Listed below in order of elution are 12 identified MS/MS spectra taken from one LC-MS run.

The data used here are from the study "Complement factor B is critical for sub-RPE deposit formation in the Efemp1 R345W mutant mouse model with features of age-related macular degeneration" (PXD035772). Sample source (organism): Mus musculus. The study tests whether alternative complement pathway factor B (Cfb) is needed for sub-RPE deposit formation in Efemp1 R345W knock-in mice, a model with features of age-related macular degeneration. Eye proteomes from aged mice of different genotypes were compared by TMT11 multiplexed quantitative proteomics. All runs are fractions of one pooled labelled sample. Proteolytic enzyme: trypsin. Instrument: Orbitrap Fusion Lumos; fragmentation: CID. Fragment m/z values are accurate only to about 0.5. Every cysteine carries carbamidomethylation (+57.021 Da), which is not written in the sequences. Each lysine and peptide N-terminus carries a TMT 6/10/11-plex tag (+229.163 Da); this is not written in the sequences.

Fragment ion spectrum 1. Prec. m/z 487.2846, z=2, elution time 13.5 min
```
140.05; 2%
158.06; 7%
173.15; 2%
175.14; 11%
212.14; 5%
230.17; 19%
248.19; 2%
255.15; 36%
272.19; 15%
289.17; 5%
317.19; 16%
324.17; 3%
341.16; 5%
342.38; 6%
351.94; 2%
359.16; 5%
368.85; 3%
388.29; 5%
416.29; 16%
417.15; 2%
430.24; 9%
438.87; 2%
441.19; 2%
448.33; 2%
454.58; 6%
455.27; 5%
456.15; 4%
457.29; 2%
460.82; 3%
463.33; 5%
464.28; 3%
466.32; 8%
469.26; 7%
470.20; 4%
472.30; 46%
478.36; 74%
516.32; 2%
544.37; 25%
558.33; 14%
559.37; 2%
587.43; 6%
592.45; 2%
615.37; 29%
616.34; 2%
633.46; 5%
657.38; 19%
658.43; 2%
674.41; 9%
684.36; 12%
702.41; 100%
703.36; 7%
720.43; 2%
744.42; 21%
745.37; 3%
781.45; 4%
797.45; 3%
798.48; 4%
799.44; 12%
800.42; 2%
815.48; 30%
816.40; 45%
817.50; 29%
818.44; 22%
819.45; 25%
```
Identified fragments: y1+ +R 175.14, y2+ +P 272.19, y3+ +S 359.16, y4+ +A 430.24, y5+ +Q 558.33, y6+ +V 657.38, b1+ +S 317.19, b2+ +V 416.29, b3+ +Q 544.37, b4+ +A 615.37, b5+ +S 702.41, b6+ +P 799.44, y1-NH3+ 158.06, y2-NH3+ 255.15, y3-H2O+ 341.16, b5-H2O+ 684.36, b6-H2O+ 781.45, a1+ 289.17, a2+ 388.29, a3+ 516.32, a4+ 587.43, a5+ 674.41, precursor-H2O++ 478.36, b2+ 13C 417.15, y5+ 13C 559.37, b4+ 13C 616.34, y6+ 13C 658.43, b5+ 13C 703.36, b6+ 13C 800.42
Putative peptide: SVQASPR
ID confidence: 0.99
Modified residues: only the fixed ones
Explained intensity: 57%
Taxon: Mus musculus

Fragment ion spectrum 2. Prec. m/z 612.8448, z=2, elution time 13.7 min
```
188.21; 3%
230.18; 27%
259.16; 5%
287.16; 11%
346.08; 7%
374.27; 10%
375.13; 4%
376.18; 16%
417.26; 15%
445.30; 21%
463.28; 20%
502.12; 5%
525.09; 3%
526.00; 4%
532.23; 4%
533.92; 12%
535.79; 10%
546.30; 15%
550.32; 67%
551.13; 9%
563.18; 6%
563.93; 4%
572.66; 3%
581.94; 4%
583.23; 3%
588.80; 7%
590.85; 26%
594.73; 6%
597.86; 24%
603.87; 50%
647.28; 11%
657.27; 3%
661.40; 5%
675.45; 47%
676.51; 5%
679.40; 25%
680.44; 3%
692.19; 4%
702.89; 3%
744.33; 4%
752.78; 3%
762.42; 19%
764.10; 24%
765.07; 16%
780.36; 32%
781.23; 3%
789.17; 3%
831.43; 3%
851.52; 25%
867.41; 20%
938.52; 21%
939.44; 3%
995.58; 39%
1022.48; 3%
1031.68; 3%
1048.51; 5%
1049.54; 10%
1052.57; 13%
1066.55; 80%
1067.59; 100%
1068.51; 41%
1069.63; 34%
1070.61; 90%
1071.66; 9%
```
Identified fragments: y1+ +K 376.18, y2+ +S 463.28, y3+ +S 550.32, y4+ +E 679.40, y5+ +T 780.36, y6+ +A 851.52, y7+ +S 938.52, b1+ +G 287.16, b2+ +S 374.27, b3+ +A 445.30, b4+ +T 546.30, b5+ +E 675.45, b6+ +S 762.42, y4-H2O+ 661.40, b5-H2O+ 657.27, b6-H2O+ 744.33, b7-H2O+ 831.43, a1+ 259.16, a3+ 417.26, precursor-H2O++ 603.87, y3+ 13C 551.13, b5+ 13C 676.51, y4+ 13C 680.44, y5+ 13C 781.23, y7+ 13C 939.44
Putative peptide: GSATESSK
ID confidence: 0.99
Modified residues: only the fixed ones
Explained intensity: 39%
Taxon: Mus musculus

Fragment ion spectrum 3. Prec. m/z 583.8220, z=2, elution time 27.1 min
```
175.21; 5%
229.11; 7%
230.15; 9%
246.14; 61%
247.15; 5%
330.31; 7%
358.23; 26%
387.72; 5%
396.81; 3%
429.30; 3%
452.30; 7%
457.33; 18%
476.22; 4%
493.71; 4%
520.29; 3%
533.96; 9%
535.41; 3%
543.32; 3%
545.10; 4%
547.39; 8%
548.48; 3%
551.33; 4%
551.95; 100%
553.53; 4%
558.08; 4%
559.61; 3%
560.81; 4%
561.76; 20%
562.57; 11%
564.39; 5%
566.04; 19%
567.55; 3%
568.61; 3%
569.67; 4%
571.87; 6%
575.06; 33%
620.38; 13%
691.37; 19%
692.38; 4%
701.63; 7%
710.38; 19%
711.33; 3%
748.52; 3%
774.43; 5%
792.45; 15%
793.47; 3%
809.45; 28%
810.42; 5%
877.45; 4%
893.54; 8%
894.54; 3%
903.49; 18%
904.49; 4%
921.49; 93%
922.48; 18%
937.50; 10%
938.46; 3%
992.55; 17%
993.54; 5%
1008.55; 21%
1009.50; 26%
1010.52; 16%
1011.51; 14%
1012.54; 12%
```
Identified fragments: y1+ +R 175.21, y2+ +A 246.14, y4+ +TE 476.22, y5+ +A 547.39, y6+ +Y 710.38, y7+ +V 809.45, b1+ +Q 358.23, b2+ +V 457.33, b3+ +Y 620.38, b4+ +A 691.37, b5+ +T 792.45, b6+ +E 921.49, b7+ +A 992.55, y2-NH3+ 229.11, b5-H2O+ 774.43, b6-H2O+ 903.49, a1+ 330.31, a2+ 429.30, a6+ 893.54, precursor-H2O++ 575.06, y5+ 13C 548.48, y6+ 13C 711.33, b5+ 13C 793.47, y7+ 13C 810.42, b6+ 13C 922.48, b7+ 13C 993.54
Putative peptide: QVYATEAR
ID confidence: 0.99
Modified residues: only the fixed ones
Explained intensity: 55%
Taxon: Mus musculus

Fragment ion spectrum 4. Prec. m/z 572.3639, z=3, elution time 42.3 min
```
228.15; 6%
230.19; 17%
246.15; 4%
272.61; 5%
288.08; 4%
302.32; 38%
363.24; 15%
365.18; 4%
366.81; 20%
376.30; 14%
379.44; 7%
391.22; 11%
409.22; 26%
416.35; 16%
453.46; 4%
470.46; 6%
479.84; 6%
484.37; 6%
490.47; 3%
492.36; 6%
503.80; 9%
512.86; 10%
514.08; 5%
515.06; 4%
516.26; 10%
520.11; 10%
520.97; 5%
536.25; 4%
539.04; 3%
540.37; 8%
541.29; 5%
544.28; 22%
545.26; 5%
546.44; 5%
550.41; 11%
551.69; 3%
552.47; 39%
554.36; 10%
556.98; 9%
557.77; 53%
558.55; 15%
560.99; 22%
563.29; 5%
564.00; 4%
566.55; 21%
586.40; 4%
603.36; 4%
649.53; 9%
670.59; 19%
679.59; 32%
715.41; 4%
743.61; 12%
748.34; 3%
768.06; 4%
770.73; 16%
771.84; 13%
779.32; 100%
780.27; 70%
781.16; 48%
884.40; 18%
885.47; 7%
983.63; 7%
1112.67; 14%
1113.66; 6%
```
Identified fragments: y1+ +K 376.30, y3+ +AR 603.36, y3++ 302.32, y4++ +E 366.81, y6++ +PE 479.84, y7++ +L 536.25, b3++ +GKL 379.44, b5+ +PE 983.63, b5++ 492.36, b6+ +E 1112.67, b6++ 556.98, b8++ +AR 670.59, y3-NH3+ 586.40, precursor-H2O+++ 566.55, b6+ 13C 1113.66
Putative peptide: GKLPEEARK
ID confidence: 0.98
Modified residues: only the fixed ones
Explained intensity: 20%

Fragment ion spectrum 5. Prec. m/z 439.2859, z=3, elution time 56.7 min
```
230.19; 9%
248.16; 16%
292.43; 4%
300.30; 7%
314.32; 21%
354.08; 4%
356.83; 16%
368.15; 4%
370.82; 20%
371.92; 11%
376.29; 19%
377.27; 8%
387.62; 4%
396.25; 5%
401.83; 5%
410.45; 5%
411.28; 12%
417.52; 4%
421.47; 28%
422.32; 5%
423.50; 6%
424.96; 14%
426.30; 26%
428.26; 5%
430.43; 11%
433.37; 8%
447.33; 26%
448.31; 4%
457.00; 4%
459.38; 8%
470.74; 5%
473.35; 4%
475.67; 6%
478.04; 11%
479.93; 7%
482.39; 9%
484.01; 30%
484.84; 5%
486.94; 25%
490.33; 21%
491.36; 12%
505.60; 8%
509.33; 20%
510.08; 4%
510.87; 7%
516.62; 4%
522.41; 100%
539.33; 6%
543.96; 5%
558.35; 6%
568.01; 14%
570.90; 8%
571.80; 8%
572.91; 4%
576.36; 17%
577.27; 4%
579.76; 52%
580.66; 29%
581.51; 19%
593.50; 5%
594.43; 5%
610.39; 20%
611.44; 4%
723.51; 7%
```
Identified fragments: y1+ +K 376.29, y2+ +A 447.33, y3+ +E 576.36, b4++ 314.32, b5++ +L 370.82, b6-H2O++ 426.30, y2+ 13C 448.31, y3+ 13C 577.27
Putative peptide: RVAALEAK
ID confidence: 0.98
Modified residues: only the fixed ones
Explained intensity: 17%
Taxon: Mus musculus

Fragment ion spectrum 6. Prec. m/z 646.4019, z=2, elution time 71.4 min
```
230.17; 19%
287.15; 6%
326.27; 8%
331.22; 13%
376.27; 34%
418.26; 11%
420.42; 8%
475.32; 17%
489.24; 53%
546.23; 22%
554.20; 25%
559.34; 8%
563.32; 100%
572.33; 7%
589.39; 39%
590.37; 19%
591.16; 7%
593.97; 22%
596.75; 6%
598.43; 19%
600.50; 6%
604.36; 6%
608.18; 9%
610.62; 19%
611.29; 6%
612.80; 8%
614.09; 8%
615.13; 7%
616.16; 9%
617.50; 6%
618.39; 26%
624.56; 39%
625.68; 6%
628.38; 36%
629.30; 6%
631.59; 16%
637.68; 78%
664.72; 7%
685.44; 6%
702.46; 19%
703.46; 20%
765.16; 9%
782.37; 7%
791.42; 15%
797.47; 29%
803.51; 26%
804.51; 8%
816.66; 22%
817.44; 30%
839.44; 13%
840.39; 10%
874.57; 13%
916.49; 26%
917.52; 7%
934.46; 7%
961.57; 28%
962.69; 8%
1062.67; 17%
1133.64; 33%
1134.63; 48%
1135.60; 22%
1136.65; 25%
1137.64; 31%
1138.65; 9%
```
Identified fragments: y1+ +K 376.27, y2+ +V 475.32, y3+ +N 589.39, y4+ +L 702.46, y5+ +T 803.51, y6+ +A 874.57, y7+ +S 961.57, b1+ +T 331.22, b2+ +S 418.26, b3+ +A 489.24, b4+ +T 590.37, b5+ +L 703.46, b6+ +N 817.44, b7+ +V 916.49, precursor-H2O++ 637.68, y5+ 13C 804.51, b7+ 13C 917.52, y7+ 13C 962.69
Putative peptide: TSATLNVK
ID confidence: 0.99
Modified residues: only the fixed ones
Explained intensity: 36%
Taxon: Mus musculus

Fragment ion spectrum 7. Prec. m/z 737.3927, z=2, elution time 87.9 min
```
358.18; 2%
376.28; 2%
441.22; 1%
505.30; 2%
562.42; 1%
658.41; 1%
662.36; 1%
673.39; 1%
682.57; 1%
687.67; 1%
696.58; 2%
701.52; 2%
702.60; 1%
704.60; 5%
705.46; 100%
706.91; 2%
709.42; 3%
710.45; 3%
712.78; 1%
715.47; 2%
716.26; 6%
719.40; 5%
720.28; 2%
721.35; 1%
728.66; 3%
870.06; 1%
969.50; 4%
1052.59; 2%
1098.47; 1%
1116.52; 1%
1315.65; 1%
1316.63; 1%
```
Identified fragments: y1+ +K 376.28, y4+ +FGE 709.42, b1+ +Q 358.18
Putative peptide: QM[Oxidation]PYFGEK
ID confidence: 0.90
Modified residues: oxidation on M2
Explained intensity: 4%
Taxon: Mus musculus

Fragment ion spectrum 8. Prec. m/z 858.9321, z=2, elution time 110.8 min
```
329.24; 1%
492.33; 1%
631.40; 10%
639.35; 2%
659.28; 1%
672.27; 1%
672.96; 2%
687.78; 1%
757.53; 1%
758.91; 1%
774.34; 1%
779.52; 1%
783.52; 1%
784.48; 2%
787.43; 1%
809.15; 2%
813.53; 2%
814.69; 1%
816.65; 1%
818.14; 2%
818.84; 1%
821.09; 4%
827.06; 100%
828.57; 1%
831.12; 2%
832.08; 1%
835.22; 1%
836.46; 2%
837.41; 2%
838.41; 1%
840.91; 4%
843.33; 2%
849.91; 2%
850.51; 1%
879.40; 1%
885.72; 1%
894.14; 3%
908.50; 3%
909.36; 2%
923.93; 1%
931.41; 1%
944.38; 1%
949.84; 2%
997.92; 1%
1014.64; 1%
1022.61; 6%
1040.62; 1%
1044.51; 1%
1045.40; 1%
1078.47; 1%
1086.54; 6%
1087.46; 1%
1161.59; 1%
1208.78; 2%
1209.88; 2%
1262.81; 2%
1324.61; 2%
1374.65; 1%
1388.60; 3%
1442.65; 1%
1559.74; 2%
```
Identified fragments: y6+ 631.40, y12+ 1388.60, b7+ 1086.54, b7+ 13C 1087.46
Putative peptide: VYFGM[Oxidation]QDGSVNVR
ID confidence: 0.90
Modified residues: oxidation on M5
Explained intensity: 9%
Taxon: Mus musculus

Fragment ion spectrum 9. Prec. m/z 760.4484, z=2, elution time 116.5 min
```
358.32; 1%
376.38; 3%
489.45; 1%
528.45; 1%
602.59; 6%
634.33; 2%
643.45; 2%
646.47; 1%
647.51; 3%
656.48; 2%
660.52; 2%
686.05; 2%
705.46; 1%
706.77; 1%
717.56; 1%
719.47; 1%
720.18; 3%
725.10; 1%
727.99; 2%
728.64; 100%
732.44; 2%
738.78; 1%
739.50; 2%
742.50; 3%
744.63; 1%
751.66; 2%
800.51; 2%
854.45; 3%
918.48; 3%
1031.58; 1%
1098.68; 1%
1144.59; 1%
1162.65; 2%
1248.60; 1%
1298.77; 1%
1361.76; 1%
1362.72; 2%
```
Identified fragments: y1+ +K 376.38, y2+ +L 489.45, y3+ +I 602.59, b4+ 656.48, b6+ +M[Oxidation]D 918.48, b7+ +I 1031.58
Putative peptide: QGLQM[Oxidation]DILK
ID confidence: 0.90
Modified residues: oxidation on M5
Explained intensity: 9%
Taxon: Mus musculus

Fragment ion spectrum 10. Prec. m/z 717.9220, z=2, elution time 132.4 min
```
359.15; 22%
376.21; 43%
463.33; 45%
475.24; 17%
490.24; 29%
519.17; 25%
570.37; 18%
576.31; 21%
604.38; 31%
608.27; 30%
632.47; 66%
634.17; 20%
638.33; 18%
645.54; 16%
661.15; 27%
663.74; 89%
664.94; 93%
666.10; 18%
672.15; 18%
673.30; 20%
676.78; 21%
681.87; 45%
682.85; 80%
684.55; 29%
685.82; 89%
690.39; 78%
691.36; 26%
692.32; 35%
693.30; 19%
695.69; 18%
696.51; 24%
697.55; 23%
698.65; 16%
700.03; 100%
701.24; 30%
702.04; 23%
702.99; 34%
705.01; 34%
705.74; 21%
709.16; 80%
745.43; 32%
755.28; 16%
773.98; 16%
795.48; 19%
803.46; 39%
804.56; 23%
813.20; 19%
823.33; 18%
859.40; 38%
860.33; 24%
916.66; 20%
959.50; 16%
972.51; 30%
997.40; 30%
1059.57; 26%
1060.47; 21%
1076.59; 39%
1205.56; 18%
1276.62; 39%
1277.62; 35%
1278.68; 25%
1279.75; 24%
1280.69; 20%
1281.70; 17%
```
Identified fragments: y1+ +K 376.21, y2+ +S 463.33, y3+ +I 576.31, y4+ +N 690.39, y5+ +I 803.46, y6+ +L 916.66, y7+ +C 1076.59, b1+ +E 359.15, b2+ +C 519.17, b4+ +LI 745.43, b5+ +N 859.40, b6+ +I 972.51, b7+ +S 1059.57, a3+ 604.38, precursor-H2O++ 709.16, y4+ 13C 691.36, y5+ 13C 804.56, b5+ 13C 860.33, b7+ 13C 1060.47
Putative peptide: ECLINISK
ID confidence: 0.99
Modified residues: only the fixed ones
Explained intensity: 32%
Taxon: Mus musculus

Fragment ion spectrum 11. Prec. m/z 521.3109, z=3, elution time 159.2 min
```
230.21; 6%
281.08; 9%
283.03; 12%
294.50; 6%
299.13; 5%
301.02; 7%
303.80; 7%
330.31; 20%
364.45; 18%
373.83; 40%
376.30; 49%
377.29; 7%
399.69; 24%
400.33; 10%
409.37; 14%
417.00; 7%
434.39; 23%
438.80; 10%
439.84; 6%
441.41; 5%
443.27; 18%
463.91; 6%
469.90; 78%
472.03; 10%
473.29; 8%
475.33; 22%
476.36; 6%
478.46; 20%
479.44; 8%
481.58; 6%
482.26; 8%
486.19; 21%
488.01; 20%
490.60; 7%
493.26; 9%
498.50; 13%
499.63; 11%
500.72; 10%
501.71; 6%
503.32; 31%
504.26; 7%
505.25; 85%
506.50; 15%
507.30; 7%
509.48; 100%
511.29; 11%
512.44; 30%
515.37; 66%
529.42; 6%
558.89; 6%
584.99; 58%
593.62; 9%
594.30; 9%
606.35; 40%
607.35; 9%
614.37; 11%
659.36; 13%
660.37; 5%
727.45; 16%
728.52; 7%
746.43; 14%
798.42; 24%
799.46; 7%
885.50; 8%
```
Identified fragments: y1+ +K 376.30, y2+ +E 505.25, y3+ +T 606.35, y3++ 303.80, b4+ 614.37, b5+ +L 727.45, b5++ 364.45, b6+ +A 798.42, b6++ 399.69, b7+ +S 885.50, b7++ 443.27, b9++ +AT 529.42, b10++ +E 594.30, y4-H2O+ 659.36, y5-H2O+ 746.43, y5-H2O++ 373.83, y6-H2O++ 409.37, b7-H2O++ 434.39, b8-H2O++ 469.90, b10-H2O++ 584.99, y1+ 13C 377.29, y3+ 13C 607.35, b5+ 13C 728.52, b6+ 13C 799.46
Putative peptide: LAEALASATEK
ID confidence: 0.99
Modified residues: only the fixed ones
Explained intensity: 50%
Taxon: Mus musculus

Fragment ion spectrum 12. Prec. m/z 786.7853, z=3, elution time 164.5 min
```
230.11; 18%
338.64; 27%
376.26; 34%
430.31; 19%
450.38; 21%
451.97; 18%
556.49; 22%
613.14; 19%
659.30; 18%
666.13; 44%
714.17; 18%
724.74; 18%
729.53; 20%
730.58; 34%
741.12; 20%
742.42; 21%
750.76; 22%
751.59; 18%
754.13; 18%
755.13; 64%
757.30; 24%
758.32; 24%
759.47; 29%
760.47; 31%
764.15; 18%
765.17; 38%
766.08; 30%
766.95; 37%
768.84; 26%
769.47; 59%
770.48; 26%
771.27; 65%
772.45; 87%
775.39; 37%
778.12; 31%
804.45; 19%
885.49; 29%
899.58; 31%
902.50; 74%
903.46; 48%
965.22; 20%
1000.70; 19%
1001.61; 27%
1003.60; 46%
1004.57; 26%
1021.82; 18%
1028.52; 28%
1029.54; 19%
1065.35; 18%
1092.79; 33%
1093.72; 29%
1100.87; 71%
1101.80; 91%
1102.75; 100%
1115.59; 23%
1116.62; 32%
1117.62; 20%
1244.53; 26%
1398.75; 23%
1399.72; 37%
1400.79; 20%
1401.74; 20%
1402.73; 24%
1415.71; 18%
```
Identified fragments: y1+ +K 376.26, y4++ +GSR 338.64, y6+ +PE 902.50, y6++ 451.97, y7+ +T 1003.60, y8+ +L 1116.62, y10++ +TL 666.13, y11++ +E 730.58, y15++ 965.22, y16++ +L 1021.82, b2+ +SL 430.31, b6+ 899.58, b6++ 450.38, b7+ +E 1028.52, y4-NH3+ 659.30, y6-NH3+ 885.49, b8-H2O++ 556.49, y6+ 13C 903.46, y7+ 13C 1004.57, b7+ 13C 1029.54, y8+ 13C 1117.62
Putative peptide: SLNNQIETLLTPEGSRK
ID confidence: 0.99
Modified residues: only the fixed ones
Explained intensity: 31%
Taxon: Mus musculus